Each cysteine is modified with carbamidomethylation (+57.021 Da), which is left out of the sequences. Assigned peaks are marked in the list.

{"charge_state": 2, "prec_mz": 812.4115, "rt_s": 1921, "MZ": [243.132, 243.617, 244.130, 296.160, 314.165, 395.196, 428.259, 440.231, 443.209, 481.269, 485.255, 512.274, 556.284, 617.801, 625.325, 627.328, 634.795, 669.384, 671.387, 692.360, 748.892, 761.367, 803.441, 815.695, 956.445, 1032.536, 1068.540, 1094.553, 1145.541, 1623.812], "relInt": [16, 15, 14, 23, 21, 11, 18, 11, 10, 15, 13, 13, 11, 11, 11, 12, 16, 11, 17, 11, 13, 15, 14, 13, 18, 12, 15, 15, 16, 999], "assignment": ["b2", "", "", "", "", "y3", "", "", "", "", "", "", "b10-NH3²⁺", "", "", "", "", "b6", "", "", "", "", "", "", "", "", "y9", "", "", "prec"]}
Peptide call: IEIAEISEDKTYGR
Probability correct: 90%
Mods: none | Formula: C70H114N18O26 | Monoisotopic mass: 1622.8152 Da | Mass error: -4.1 ppm | Intensity explained: 75% | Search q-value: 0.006 | Observed mass: 1622.808 Da

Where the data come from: Digested with trypsin.